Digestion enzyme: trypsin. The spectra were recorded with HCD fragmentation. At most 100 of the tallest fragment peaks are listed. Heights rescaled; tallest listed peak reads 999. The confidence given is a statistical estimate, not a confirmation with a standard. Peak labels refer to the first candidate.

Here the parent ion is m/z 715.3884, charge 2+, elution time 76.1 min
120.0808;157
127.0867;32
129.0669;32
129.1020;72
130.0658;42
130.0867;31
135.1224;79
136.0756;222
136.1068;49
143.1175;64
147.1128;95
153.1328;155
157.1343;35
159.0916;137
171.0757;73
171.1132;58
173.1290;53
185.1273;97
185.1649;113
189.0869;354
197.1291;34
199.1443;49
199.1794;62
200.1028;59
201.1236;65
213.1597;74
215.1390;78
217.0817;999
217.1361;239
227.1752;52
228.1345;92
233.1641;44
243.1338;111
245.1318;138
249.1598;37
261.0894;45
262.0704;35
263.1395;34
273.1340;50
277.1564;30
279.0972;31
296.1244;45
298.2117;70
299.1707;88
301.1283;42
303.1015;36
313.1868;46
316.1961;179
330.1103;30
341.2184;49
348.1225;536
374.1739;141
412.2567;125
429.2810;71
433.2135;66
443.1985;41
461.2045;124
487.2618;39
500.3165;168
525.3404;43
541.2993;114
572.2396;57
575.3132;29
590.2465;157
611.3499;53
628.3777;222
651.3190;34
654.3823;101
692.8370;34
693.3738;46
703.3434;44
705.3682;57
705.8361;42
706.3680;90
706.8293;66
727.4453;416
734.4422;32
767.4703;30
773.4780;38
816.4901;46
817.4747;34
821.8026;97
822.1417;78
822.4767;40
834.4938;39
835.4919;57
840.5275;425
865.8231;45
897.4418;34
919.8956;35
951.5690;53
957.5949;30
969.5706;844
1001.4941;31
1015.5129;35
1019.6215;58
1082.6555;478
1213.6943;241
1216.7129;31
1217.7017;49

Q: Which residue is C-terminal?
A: Lysine [K].

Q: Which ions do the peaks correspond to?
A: b_2 = 217.08 | y_8 = 969.57 | b_3 = 348.12 | y_9 = 1082.66 | y_7 = 840.53 | y_6 = 727.45 | a_2 = 189.09 | y_10 = 1213.69 | internal ML-CO = 217.14 | imm(Y) = 136.08 | y_5 = 628.38 | y_2 = 316.20 | y_4 = 500.32 | b_5 = 590.25 | y_1 = 153.13 | internal EML = 374.17 | internal ML = 245.13 | y_3-NH3 = 412.26 | b_4 = 461.20 | internal IV-CO = 185.16 | internal LE = 243.13 | internal AI = 185.13 | internal VQ = 228.13 | y_2-NH3 = 299.17 | y_1-H2O = 135.12 | internal LE-CO = 215.14 | internal IV = 213.16 | y_3 = 429.28 | a_4 = 433.21 | internal QA = 200.10 | b_5-H2O = 572.24 | y_5-NH3 = 611.35 | y_8-H2O = 951.57 | internal IVQ = 341.22 | y_1-NH3 = 136.11 | internal QAI = 313.19 | internal EM = 261.09 | b_4-H2O = 443.20 | internal MLEI = 487.26 | internal IY-CO = 249.16 | internal AI-CO = 157.13 | b_9 = 1001.49 | internal IY = 277.16 | b_3-H2O = 330.11

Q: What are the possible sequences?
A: SEMLEIVQAIYK(+6) [0.99]

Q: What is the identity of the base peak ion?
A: The ion b_2 accounts for m/z 217.0817: the first 2 residues (SE), charge 1+.

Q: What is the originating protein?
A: Hippocalcin-like protein 1 (HPCAL1, P37235), residues 119 to 130.

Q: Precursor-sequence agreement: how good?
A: A theoretical m/z of 715.3888 puts the error at -0.5 ppm.